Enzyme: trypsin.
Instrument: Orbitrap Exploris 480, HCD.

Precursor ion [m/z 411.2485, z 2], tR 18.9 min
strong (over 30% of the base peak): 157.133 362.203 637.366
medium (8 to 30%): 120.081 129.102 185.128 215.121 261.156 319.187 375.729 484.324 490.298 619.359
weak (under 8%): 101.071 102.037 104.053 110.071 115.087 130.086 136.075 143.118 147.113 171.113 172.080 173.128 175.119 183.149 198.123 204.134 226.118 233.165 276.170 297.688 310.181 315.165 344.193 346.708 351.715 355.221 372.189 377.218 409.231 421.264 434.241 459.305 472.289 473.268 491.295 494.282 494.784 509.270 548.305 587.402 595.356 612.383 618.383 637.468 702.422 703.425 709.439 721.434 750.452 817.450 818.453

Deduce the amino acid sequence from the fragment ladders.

The precursor m/z of 411.2485 at charge 2+ translates to a neutral mass of 820.482 Da.

Series: y; read from: C-terminus; start: water plus a proton (19.018):
y1 147.113: +128.095 = K
y2 204.134: +57.021 = G
y3 261.156: +57.022 = G
y4 362.203: +101.047 = T
y5 490.298: +128.095 = K
y6 637.366: +147.068 = F
y7 750.452: +113.086 = L/I
Last y ion to MH+: 71.04 = A

Result: AIFKTGGK, 820.481 Da (calculated). Telling L from I takes more than these masses.

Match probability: 99%
Peaks accounted for: 147.113 y1 | 204.134 y2 | 261.156 y3 | 362.203 y4 | 490.298 y5 | 637.366 y6 | 319.187 y6^2 | 750.452 y7 | 375.729 y7^2 | 185.128 b2 | 129.102 y1-H2O | 130.086 y1-NH3 | 344.193 y4-H2O | 472.289 y5-H2O | 473.268 y5-NH3 | 619.359 y6-H2O | 310.181 y6-H2O^2 | 157.133 a2 | 276.170 FK internal | 377.218 FKT internal | 434.241 FKTG internal | 120.081 Imm-F